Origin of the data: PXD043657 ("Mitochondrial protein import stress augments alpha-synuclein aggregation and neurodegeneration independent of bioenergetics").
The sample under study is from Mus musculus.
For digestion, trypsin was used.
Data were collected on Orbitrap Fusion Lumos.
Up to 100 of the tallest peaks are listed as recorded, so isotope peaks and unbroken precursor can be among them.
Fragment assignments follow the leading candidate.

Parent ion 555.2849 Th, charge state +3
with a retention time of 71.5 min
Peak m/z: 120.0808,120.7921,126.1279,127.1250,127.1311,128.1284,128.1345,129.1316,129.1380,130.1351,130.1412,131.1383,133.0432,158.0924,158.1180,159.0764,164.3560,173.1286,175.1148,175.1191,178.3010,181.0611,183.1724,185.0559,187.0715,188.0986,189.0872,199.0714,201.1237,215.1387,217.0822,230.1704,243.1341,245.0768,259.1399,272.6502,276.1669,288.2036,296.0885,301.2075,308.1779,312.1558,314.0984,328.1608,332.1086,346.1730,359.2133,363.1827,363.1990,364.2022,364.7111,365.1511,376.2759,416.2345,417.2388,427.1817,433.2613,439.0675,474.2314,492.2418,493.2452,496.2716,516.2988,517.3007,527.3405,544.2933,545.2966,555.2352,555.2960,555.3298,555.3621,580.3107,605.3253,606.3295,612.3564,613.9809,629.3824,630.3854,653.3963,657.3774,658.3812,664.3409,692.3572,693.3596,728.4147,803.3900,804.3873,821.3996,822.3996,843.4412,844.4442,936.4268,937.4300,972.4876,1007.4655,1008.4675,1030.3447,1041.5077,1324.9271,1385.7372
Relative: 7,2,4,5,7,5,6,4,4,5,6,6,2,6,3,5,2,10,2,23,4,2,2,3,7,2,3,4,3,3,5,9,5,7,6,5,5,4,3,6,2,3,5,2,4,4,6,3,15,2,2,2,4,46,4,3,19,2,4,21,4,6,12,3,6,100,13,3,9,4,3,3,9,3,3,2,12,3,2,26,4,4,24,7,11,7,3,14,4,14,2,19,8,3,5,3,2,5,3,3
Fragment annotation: y1 at 175.1191, y2 at 276.1669, y3 at 363.1990, y4 at 492.2418, y5 at 605.3253, y6 at 692.3572, y7 at 821.3996, y8 at 936.4268, y9 at 1007.4655, b1 at 301.2075, b2 at 416.2345, b3 at 544.2933, b4 at 657.3774, b5 at 728.4147, b6 at 843.4412, b7 at 972.4876, y1-NH3 at 158.0924, y2-NH3 at 259.1399, y3-NH3 at 346.1730, y4-H2O at 474.2314, y7-H2O at 803.3900, b8-H2O at 1041.5077, a3 at 516.2988, a4 at 629.3824, AD-CO internal at 159.0764, SL-CO internal at 173.1286, AD internal at 187.0715, ST internal at 189.0872, ES-H2O internal at 199.0714, SL internal at 201.1237, LE-CO internal at 215.1387, ES internal at 217.0822, LE internal at 243.1341, DE internal at 245.0768, DES-H2O internal at 314.0984, DES internal at 332.1086, whole tag at 230.1704, reporter at 126.1279, reporter at 127.1250, reporter at 127.1311, reporter at 128.1284, reporter at 128.1345, reporter at 129.1316, reporter at 129.1380, reporter at 130.1351, reporter at 130.1412, reporter at 131.1383, y3 iso1 at 364.2022, b2 iso1 at 417.2388, y4 iso1 at 493.2452, a3 iso1 at 517.3007, b3 iso1 at 545.2966, y5 iso1 at 606.3295, a4 iso1 at 630.3854, b4 iso1 at 658.3812, y6 iso1 at 693.3596, y7-H2O iso1 at 804.3873, y7 iso1 at 822.3996, b6 iso1 at 844.4442, y8 iso1 at 937.4300, y9 iso1 at 1008.4675
Top hit: [+229.1629]-ADQLADESLESTR (99%)
Modified residues: a TMT 6/10/11-plex tag on the N-terminus
Molecular formula: C65[13C]4H115N18[15N]O28
Intensity explained: 80%
Backbone bonds with an ion: 12 of 12
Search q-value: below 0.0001
Protein's organism: Mus musculus
Neutral mass: 1662.833 Da
Order not shown by the fragments: none